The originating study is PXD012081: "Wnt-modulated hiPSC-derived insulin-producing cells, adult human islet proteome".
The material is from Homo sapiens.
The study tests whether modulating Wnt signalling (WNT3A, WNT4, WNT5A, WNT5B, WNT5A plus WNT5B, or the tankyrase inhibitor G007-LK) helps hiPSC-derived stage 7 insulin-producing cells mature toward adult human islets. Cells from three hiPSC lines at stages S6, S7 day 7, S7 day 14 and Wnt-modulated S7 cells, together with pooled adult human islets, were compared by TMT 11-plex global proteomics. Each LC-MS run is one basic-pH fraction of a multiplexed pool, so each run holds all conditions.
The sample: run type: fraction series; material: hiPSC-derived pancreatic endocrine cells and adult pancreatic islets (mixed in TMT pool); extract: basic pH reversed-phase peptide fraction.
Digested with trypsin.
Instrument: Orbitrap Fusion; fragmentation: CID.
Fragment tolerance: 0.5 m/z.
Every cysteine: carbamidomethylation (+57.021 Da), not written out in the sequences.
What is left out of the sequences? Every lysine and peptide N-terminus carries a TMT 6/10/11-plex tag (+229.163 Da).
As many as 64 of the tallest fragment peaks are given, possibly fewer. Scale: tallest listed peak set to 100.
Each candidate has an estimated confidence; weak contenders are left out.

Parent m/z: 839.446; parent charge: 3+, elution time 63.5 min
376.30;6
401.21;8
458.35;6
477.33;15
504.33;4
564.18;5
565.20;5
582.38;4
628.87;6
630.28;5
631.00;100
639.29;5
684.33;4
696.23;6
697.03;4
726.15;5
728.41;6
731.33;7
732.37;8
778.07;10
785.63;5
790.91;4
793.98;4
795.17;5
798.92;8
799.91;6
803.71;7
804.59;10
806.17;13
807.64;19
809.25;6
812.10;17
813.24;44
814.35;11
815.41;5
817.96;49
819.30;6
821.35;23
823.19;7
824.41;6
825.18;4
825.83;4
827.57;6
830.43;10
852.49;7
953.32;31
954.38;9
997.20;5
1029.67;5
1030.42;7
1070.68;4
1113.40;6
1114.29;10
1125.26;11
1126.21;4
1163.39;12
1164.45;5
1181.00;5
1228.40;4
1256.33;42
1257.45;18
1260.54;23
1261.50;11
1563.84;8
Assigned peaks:
  504.33 y2 +QK
  728.41 y4 +SH
  953.32 y6 +PQ
  477.33 y6²⁺
  1163.39 y8 +PL
  582.38 y8²⁺
  1260.54 y9 +P
  631.00 y9²⁺
  696.23 y10²⁺ +M
  803.71 y12²⁺ +SQ
  852.49 y13²⁺ +P
  684.33 b4
  813.24 b5 +E
  997.20 b7 +PS
  1125.26 b8 +Q
  1256.33 b9 +M
  628.87 b9²⁺
  814.35 b5 M+1
  954.38 y6 M+1
  1126.21 b8 M+1
  1164.45 y8 M+1
  1257.45 b9 M+1
  1261.50 y9 M+1
Peptide candidates: {"VEPEEPSQMPPLPQSHQK": 0.99}
Modified residues: only the fixed ones; Elemental formula: C105[13C]8H180N26[15N]2O34S; Theoretical neutral mass: 2515.3147 Da; Bonds covered: 10 of 17; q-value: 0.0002; Protein match: Homeobox and leucine zipper protein Homez (HOMEZ, Q8IX15); Location: 183-200; Observed mass: 2515.316 Da